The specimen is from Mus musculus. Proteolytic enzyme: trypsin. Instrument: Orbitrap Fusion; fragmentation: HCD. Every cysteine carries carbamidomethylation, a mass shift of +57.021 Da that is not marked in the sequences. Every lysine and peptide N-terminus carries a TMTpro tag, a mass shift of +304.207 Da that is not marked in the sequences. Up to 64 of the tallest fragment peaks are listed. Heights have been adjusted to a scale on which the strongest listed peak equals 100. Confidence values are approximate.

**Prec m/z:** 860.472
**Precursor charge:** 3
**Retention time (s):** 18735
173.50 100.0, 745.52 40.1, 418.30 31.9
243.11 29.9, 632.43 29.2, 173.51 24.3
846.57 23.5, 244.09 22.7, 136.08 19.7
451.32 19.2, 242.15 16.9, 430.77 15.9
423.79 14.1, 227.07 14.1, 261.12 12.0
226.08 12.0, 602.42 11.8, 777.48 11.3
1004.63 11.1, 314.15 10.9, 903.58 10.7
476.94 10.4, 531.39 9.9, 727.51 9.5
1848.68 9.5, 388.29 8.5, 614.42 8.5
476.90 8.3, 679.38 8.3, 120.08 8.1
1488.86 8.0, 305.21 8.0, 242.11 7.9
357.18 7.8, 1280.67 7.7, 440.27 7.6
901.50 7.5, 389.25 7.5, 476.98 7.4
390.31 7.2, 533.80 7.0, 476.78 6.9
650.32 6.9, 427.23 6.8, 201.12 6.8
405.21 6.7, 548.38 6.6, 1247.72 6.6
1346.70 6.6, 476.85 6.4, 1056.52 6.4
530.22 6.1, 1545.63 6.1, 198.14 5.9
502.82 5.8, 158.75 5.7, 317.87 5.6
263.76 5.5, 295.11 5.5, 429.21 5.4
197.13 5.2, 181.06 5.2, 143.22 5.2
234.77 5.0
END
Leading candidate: IITITGTQDQIQNAQYLLQN [very strong, 99%]
Formula: C107[13C]7H188N28[15N]2O37; Explained intensity: 41%; Cleavages seen: 10 of 19; Protein: Heterogeneous nuclear ribonucleoprotein K (Hnrnpk, P61979); Protein positions: 434-453; Taxon: Mus musculus; Termini: one end was not made by the enzyme; Order not shown by the fragments: Q8-D9, Q10-I11, Q12-L18, Q19-N20
Ions assigned:
  136.08 Y immonium
  243.11 y2-H2O
  244.09 y2-NH3
  261.12 y2
  305.21 cleaved tag
  314.15 int(QNA)
  357.18 y3-NH3
  390.31 a1
  405.21 int(QYL)
  418.30 b1
  427.23 int(IQNA)
  531.39 b2
  614.42 b3-H2O
  632.43 b3
  727.51 b4-H2O
  745.52 b4
  846.57 b5
  903.58 b6
  1004.63 b7
  1247.72 b9
  1488.86 b11